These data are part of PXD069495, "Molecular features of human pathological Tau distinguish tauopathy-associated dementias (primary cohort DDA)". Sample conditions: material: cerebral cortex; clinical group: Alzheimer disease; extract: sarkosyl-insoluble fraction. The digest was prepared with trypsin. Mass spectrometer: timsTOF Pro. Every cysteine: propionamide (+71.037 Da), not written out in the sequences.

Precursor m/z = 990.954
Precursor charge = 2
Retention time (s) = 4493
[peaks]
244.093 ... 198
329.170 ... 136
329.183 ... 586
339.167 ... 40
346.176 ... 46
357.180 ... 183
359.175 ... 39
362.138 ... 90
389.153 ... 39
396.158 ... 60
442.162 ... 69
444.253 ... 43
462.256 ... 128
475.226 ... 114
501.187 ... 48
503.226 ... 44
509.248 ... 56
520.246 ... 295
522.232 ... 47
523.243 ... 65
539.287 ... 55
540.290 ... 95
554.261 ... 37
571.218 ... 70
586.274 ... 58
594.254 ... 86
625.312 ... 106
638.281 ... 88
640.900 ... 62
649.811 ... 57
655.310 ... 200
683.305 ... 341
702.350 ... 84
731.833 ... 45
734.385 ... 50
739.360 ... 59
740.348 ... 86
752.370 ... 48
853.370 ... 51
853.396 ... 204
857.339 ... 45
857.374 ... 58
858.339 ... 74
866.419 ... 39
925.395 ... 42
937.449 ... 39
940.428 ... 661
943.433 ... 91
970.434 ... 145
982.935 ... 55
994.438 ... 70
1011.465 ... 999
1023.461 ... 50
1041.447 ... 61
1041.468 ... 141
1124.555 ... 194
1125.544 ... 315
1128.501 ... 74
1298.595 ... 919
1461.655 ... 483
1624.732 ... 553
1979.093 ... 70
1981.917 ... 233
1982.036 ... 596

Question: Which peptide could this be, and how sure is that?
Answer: DAGIYYCLASNNYGMVR [almost certain]

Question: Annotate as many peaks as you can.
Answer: 244.093 (b3) | 329.183 (a4) | 339.167 (b4-H2O) | 357.180 (b4) | 359.175 (int. CLA) | 462.256 (y4) | 520.246 (b5) | 554.261 (y10-NH3++) | 625.312 (y5) | 649.811 (y11++) | 655.310 (a6) | 683.305 (b6) | 739.360 (y6) | 853.396 (y7) | 857.339 (b7) | 940.428 (y8) | 970.434 (b8) | 994.438 (y9-NH3) | 1011.465 (y9) | 1023.461 (b9-H2O) | 1041.468 (b9) | 1124.555 (y10) | 1128.501 (b10) | 1298.595 (y11) | 1461.655 (y12) | 1624.732 (y13)

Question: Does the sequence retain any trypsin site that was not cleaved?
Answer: No.